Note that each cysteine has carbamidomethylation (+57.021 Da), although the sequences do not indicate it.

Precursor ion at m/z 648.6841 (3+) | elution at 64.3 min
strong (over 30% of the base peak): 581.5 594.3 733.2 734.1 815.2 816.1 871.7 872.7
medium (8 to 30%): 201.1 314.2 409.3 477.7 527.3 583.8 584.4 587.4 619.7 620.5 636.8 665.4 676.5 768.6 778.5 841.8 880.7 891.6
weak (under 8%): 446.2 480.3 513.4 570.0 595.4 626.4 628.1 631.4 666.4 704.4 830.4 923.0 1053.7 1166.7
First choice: VGEFEAAHLVILANAFSR 0.99
Molecular formula: C89H138N24O25
Calculated mass: 1943.0265 Da
Error: +2.0 ppm
Bond coverage: 10 of 17
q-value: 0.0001
From protein: RNA-editing substrate-binding complex 6 protein domain-containing protein (Tb05.26K5.120, Q57ZX7)
Protein positions: 216-233
Organism: Trypanosoma brucei
Order taken from the database: G2-A7, H8-L9, S17-R18
Ion assignments: 409.3 y3, 446.2 y8²⁺, 477.7 b9²⁺, 480.3 y4, 527.3 b10²⁺, 583.8 b11²⁺, 594.3 y5, 595.4 y5 M+1, 631.4 b12-H2O²⁺, 665.4 y6, 666.4 y6 M+1, 704.4 b7, 733.2 b14²⁺, 768.6 b15²⁺, 778.5 y7, 841.8 b16²⁺, 891.6 y8, 923.0 y17²⁺, 1053.7 b10, 1166.7 b11

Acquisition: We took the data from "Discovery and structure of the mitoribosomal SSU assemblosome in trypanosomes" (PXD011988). Source species: Trypanosoma brucei brucei TREU927. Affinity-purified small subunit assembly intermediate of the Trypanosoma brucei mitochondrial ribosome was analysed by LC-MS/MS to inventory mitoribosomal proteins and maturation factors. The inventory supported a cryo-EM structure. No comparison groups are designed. The sample: strain: TREU927; material: affinity-purified mitoribosomal small subunit assembly intermediate. Peptides were produced with trypsin as the protease. Spectra were acquired on LTQ Orbitrap Elite. Fragments were measured at unit resolution, so match them within 0.5 m/z.